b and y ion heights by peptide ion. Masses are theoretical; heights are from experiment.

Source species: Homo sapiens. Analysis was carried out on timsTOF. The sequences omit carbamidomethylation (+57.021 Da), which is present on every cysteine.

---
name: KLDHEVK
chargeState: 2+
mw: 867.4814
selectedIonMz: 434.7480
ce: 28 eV
mzs: [357.213, 375.224, 494.272, 512.283, 623.315, 627.310, 722.383, 740.394]
intensities: [61, 100, 63, 26, 44, 37, 51, 45]
assignment: ["b3+", "y3+", "b4+", "y4+", "b5+", "y5+", "b6+", "y6+"]

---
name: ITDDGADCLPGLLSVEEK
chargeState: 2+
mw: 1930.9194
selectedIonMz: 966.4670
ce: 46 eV
mzs: [405.198, 445.193, 504.266, 573.251, 591.298, 688.278, 704.383, 817.467, 848.309, 874.488, 961.393, 971.541, 1084.625, 1115.467, 1228.551, 1244.656, 1341.635, 1359.682]
intensities: [77, 72, 51, 75, 63, 95, 86, 39, 63, 100, 51, 83, 75, 47, 25, 20, 77, 10]
assignment: ["y3+", "b4+", "y4+", "b6+", "y5+", "b7+", "y6+", "y7+", "b8+", "y8+", "b9+", "y9+", "y10+", "b11+", "b12+", "y11+", "b13+", "y12+"]

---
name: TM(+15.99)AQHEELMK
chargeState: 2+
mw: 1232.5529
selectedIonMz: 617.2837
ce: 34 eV
mzs: [391.237, 448.186, 520.280, 585.245, 649.323, 714.288, 786.381, 843.330, 956.414, 985.477]
intensities: [38, 23, 100, 24, 28, 26, 40, 15, 31, 50]
assignment: ["y3+", "b4+", "y4+", "b5+", "y5+", "b6+", "y6+", "b7+", "b8+", "y8+"]

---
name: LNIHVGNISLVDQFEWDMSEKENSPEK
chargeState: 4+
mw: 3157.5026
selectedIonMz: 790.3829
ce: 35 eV
mzs: [373.208, 474.767, 478.277, 577.346, 580.843, 647.285, 702.386, 748.410, 804.846, 831.421, 840.441, 861.494, 878.380, 933.481, 942.409, 948.526, 1049.457, 1061.610, 1479.642]
intensities: [25, 100, 38, 24, 64, 61, 56, 45, 32, 37, 62, 32, 23, 49, 41, 45, 35, 38, 27]
assignment: ["y3+", "b9++", "b4+", "b5+", "b11++", "y11++", "b13++", "b7+", "y13++", "y7+", "b15++", "b8+", "y14++", "b16++", "y15++", "b9+", "y17++", "b10+", "y12+"]

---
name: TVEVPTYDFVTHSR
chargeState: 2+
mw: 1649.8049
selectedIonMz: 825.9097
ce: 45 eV
mzs: [330.166, 399.210, 500.258, 599.326, 746.394, 790.398, 861.421, 1125.532, 1222.585]
intensities: [100, 13, 50, 22, 39, 48, 14, 38, 15]
assignment: ["b3+", "y3+", "y4+", "y5+", "y6+", "b7+", "y7+", "y9+", "y10+"]

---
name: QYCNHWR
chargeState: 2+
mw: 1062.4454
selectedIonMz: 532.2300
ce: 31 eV
mzs: [292.129, 361.198, 498.257, 612.300, 772.331, 935.394]
intensities: [90, 72, 100, 41, 48, 32]
assignment: ["b2+", "y2+", "y3+", "y4+", "y5+", "y6+"]

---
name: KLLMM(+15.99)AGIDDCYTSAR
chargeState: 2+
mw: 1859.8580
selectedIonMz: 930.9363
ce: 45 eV
mzs: [355.270, 434.236, 486.311, 704.383, 757.330, 987.384, 1100.468, 1104.543, 1157.489, 1228.526]
intensities: [21, 56, 61, 38, 44, 37, 32, 64, 100, 61]
assignment: ["b3+", "y4+", "b4+", "b6+", "y6+", "y8+", "y9+", "b10+", "y10+", "y11+"]

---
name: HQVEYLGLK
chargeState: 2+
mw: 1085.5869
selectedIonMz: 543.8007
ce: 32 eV
mzs: [260.197, 365.193, 494.236, 593.366, 657.299, 722.408, 770.383, 821.477, 827.405, 940.489, 949.535]
intensities: [100, 73, 100, 38, 34, 55, 13, 54, 50, 24, 91]
assignment: ["y2+", "b3+", "b4+", "y5+", "b5+", "y6+", "b6+", "y7+", "b7+", "b8+", "y8+"]

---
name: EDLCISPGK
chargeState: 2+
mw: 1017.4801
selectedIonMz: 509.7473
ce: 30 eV
mzs: [301.187, 388.219, 501.303, 661.334, 774.418, 872.382]
intensities: [99, 57, 55, 100, 25, 86]
assignment: ["y3+", "y4+", "y5+", "y6+", "y7+", "b8+"]

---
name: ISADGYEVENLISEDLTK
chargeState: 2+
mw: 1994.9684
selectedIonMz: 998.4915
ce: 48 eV
mzs: [361.245, 387.187, 444.209, 476.271, 607.272, 692.346, 736.315, 805.430, 918.514, 964.426, 1032.557, 1161.600, 1191.553]
intensities: [67, 100, 50, 69, 20, 37, 93, 35, 74, 20, 62, 17, 26]
assignment: ["y3+", "b4+", "b5+", "y4+", "b6+", "y6+", "b7+", "y7+", "y8+", "b9+", "y9+", "y10+", "b11+"]

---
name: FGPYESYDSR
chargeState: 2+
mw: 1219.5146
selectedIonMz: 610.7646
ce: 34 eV
mzs: [262.151, 302.150, 377.178, 465.213, 540.241, 594.256, 627.273, 681.288, 756.316, 919.379, 1016.432, 1073.453]
intensities: [18, 17, 16, 38, 37, 19, 66, 3, 100, 19, 10, 21]
assignment: ["y2+", "b3+", "y3+", "b4+", "y4+", "b5+", "y5+", "b6+", "y6+", "y7+", "y8+", "y9+"]

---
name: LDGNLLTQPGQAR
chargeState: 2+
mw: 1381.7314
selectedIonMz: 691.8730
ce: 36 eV
mzs: [286.140, 374.215, 400.183, 431.236, 513.267, 528.289, 626.351, 656.347, 727.398, 757.395, 855.457, 870.479, 952.510, 983.563, 1208.627, 1269.655]
intensities: [41, 31, 72, 46, 81, 100, 21, 66, 15, 81, 31, 68, 21, 46, 15, 35]
assignment: ["b3+", "y3+", "b4+", "y4+", "b5+", "y5+", "b6+", "y6+", "b7+", "y7+", "b8+", "y8+", "b9+", "y9+", "b12+", "y12+"]

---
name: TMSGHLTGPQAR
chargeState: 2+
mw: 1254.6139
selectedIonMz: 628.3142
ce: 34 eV
mzs: [471.267, 514.208, 528.289, 627.292, 629.337, 728.340, 742.421, 785.361, 879.480, 936.501, 1023.533]
intensities: [23, 37, 30, 39, 100, 23, 38, 10, 25, 27, 23]
assignment: ["y4+", "b5+", "y5+", "b6+", "y6+", "b7+", "y7+", "b8+", "y8+", "y9+", "y10+"]

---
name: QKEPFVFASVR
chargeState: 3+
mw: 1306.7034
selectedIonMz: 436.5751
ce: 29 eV
mzs: [361.219, 432.257, 483.256, 579.325, 630.325]
intensities: [34, 11, 50, 100, 54]
assignment: ["y3+", "y4+", "b4+", "y5+", "b5+"]